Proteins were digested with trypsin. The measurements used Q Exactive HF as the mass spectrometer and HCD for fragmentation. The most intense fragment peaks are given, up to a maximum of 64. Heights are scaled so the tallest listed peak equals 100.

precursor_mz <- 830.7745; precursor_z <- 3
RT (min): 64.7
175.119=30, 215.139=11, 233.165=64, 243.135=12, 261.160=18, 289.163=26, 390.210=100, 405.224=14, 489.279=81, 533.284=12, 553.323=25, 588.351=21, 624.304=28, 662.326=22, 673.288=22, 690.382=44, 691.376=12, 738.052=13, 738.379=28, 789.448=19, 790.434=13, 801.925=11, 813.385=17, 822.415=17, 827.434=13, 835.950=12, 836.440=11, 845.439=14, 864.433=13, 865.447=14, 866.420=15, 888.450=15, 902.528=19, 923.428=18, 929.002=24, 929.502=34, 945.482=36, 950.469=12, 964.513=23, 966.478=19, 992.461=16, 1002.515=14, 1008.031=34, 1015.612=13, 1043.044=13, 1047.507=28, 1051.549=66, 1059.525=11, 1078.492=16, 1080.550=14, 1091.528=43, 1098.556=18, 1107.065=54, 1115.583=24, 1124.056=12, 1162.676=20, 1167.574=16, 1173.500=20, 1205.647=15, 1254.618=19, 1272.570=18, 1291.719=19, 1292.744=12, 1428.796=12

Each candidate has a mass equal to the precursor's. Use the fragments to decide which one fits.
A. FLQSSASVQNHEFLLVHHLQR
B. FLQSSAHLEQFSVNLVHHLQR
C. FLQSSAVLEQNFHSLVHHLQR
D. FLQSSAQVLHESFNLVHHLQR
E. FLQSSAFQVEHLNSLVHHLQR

Answer: A
A count of matched b and y ions gives 16 for A, 11 for B, 11 for C, 11 for D and 11 for E.

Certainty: high
Explained peaks:
175.119 y1
553.323 y4
690.382 y5
789.448 y6
902.528 y7
1015.612 y8
1162.676 y9
1291.719 y10
1428.796 y11
835.950 y13++
929.002 y15++
964.513 y16++
1008.031 y17++
1051.549 y18++
1115.583 y19++
261.160 b2
827.434 y13-NH3++
1043.044 y18-NH3++
1107.065 y19-NH3++
233.165 a2
929.502 y15++ 13C